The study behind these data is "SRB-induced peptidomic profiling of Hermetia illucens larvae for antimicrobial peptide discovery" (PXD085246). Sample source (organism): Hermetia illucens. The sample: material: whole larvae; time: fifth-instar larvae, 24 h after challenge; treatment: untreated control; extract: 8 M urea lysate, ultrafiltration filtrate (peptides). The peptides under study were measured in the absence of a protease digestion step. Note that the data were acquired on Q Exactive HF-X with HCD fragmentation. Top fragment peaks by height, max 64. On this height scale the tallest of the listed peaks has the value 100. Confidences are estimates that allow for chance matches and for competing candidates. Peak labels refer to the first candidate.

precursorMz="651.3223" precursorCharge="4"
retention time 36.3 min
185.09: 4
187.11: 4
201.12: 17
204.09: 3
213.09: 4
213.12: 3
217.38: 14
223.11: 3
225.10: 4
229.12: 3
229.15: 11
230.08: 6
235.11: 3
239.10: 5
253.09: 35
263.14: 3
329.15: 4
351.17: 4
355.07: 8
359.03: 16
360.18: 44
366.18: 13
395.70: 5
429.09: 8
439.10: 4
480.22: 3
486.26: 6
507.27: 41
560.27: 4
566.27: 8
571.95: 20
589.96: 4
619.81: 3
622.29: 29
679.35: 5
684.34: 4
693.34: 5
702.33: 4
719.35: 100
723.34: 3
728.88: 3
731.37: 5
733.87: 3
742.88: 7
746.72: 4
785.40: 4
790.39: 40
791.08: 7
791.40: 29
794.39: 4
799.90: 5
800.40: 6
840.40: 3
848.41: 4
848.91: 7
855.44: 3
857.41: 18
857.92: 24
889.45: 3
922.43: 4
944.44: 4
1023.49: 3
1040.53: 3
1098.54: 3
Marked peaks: 507.27 (y4) | 622.29 (y5 +D) | 719.35 (y6 +P) | 360.18 (y6++) | 790.39 (y7 +A) | 395.70 (y7++) | 889.45 (y8 +V) | 253.09 (b2 +DH) | 366.18 (b3 +I) | 480.22 (b4 +N) | 723.34 (b6 +KD) | 794.39 (b7 +A) | 922.43 (b8 +Q) | 1023.49 (b9 +T) | 619.81 (b11++ +KS) | 693.34 (b12++ +F) | 742.88 (b13++ +V) | 799.90 (b14++ +N) | 857.41 (b15++ +D) | 571.95 (b15+++) | 702.33 (y6-NH3) | 351.17 (y6-H2O++) | 684.34 (b12-H2O++) | 733.87 (b13-H2O++) | 848.41 (b15-H2O++) | 848.91 (b15-NH3++) | 225.10 (a2) | 185.09 (internal-PD-CO) | 213.09 (internal-PD) | 230.08 (internal-ND) | 235.11 (internal-SF) | 329.15 (internal-VND) | 800.40 (b14++ isotope) | 857.92 (b15++ isotope)
Interpretation: DHINKDAQTKSFVNDVAPDGQFR (confidence 0.99)
Error: +1.1 ppm
Matched intensity: 70%
Cleavages seen: 16 of 22
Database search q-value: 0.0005
Species: Hermetia illucens
Measured neutral mass: 2601.260 Da